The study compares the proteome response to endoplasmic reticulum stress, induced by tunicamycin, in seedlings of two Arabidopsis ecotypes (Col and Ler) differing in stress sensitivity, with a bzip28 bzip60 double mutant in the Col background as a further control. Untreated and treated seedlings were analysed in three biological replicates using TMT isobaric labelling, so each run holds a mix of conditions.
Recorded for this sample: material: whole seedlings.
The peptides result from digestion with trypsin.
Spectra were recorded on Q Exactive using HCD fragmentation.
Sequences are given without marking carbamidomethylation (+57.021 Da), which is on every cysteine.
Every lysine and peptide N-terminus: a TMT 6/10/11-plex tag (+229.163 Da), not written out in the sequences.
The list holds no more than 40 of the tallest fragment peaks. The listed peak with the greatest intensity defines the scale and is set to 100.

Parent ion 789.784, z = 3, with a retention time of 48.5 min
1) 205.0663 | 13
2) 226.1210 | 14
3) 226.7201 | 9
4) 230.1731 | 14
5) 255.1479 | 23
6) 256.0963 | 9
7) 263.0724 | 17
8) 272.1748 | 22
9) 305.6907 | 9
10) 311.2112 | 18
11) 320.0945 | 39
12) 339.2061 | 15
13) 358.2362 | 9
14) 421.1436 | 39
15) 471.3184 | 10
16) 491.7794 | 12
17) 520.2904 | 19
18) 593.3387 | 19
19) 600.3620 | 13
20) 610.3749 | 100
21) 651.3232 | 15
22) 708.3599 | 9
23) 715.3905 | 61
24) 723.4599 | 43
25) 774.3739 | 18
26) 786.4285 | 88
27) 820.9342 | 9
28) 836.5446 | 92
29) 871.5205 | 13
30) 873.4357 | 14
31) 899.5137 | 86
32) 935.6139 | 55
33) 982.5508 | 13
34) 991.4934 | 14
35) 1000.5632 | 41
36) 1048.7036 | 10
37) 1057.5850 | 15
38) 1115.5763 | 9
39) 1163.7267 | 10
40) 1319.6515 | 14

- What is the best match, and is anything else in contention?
  QLEDALTGM[Oxidation]DLVIIPAGIPR (99%)

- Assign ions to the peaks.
  272.1748 -> y2+ +PR; 610.3749 -> y6+; 305.6907 -> y6++; 723.4599 -> y7+ +I; 836.5446 -> y8+ +I; 935.6139 -> y9+ +V; 1048.7036 -> y10+ +L; 1163.7267 -> y11+ +D; 358.2362 -> b1+ +Q; 471.3184 -> b2+ +L; 600.3620 -> b3+ +E; 715.3905 -> b4+ +D; 786.4285 -> b5+ +A; 899.5137 -> b6+ +L; 1000.5632 -> b7+ +T; 1057.5850 -> b8+ +G; 1319.6515 -> b10+ +M[Oxidation]D; 255.1479 -> y2-NH3+; 982.5508 -> b7-H2O+; 871.5205 -> a6+; 205.0663 -> int GM[Oxidation]; 226.1210 -> int PAG; 263.0724 -> int M[Oxidation]D; 320.0945 -> int GM[Oxidation]D; 339.2061 -> int IPAG; 421.1436 -> int TGM[Oxidation]D; 230.1731 -> cleaved tag

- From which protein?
  Malate dehydrogenase 2, peroxisomal (PMDH2, Q9ZP05), residues 103 to 122 (shared; other genes: 1).

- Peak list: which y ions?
  y2, y6, y7, y8, y9, y10 and y11.

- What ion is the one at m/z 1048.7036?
  You are looking at y10+ at m/z 1048.7036, which corresponds to the last 10 residues (LVIIPAGIPR), charge 1+.